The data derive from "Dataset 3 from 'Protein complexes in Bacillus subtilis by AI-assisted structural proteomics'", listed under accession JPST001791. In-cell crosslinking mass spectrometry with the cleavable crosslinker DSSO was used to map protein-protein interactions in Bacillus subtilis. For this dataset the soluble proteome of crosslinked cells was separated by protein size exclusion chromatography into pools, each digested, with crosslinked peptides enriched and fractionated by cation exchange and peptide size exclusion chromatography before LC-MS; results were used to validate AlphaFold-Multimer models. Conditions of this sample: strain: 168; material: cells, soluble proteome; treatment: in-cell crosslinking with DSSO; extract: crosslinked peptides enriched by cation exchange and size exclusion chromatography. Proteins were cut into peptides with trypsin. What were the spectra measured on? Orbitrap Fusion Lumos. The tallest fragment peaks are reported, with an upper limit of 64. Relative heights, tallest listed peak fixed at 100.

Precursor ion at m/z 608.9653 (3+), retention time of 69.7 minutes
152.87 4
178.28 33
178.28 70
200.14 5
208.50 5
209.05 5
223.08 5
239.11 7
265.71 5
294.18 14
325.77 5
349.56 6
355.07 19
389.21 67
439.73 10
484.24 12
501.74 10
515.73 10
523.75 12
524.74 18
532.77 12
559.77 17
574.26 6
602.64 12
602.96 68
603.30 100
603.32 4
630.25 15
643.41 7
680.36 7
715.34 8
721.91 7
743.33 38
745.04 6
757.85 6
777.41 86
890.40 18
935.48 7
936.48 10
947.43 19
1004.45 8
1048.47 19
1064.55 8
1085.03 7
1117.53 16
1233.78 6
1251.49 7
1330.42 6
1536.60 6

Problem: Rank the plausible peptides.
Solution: THFEDLFGTPTGLDFK (confident)

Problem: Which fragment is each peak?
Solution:
239.11  b2
294.18  y2
389.21  y7++
439.73  y8++
484.24  internal PTGLD
515.73  b9-H2O++
524.74  b9++
532.77  y10-H2O++
602.96  parent-H2O+++
603.30  parent-NH3+++
630.25  b5
680.36  y6
715.34  a6
743.33  b6
777.41  y7
890.40  b7
935.48  y9
947.43  b8
1048.47  b9
1064.55  y10-H2O

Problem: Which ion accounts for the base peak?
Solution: The ion parent-NH3+++ accounts for m/z 603.30: the whole peptide after loss of ammonia.

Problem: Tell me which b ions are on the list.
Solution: b2, b5, b6, b7, b8 and b9.